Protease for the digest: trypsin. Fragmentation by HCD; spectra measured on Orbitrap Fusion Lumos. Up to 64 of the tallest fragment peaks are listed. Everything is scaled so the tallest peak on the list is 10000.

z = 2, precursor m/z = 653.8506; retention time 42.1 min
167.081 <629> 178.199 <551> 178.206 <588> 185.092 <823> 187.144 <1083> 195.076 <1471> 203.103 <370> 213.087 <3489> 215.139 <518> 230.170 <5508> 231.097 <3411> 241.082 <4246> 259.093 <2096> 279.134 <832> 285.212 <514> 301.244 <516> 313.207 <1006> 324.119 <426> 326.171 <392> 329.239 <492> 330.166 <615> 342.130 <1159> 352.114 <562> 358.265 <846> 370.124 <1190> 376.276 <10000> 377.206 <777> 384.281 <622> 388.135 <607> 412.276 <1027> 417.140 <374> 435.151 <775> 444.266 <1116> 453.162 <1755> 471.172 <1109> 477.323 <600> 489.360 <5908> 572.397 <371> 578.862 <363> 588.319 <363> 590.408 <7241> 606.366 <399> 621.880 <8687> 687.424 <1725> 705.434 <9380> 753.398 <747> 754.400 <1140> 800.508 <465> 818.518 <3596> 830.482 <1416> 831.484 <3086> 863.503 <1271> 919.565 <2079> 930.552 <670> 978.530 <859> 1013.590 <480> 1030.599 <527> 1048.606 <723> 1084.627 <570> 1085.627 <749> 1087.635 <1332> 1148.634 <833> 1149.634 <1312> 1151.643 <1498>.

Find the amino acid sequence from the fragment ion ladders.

A neutral mass of 1305.687 Da follows from the precursor at m/z 653.8506 with charge 2+.

y ladder, read from the C-terminal end, beginning with water plus a proton (19.018):
y1 376.276: +357.258 = K(+229.16)
y2 489.360: +113.084 = L/I
y3 590.408: +101.048 = T
y4 705.434: +115.026 = D
y5 818.518: +113.084 = L/I
y6 919.565: +101.047 = T
y7 1048.606: +129.041 = E
Beyond the last y ion, up to the whole peptide (MH+): 258.09 = tentatively E + E

With a proton (1.007) as the starting point, the b ladder from the N-terminus reads:
b2 259.093: +258.086 = tentatively E + E
b3 388.135: +129.042 = E

From these steps alone: <gap 258.086>ETLDTLK[TMT6plex]. L = Leu or Ile.

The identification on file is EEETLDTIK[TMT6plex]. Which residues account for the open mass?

258.086 = EE (calculated 258.085)
The whole peptide comes to 1305.687 Da, against 1305.687 measured.

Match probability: 0.99
Marked peaks:
mz,ion
376.276,y1
705.434,y4
590.408,y3
489.360,y2
230.170,cleaved tag
241.082,b2-18
818.518,y5
231.097,a2
259.093,b2
919.565,y6
687.424,y4-18
370.124,b3-18
471.172,b4-18
187.144,internal TL-28
358.265,y1-18
1048.606,y7
330.166,internal TLD
388.135,b3
1030.599,y7-18
215.139,internal TL
800.508,y5-18
572.397,y3-18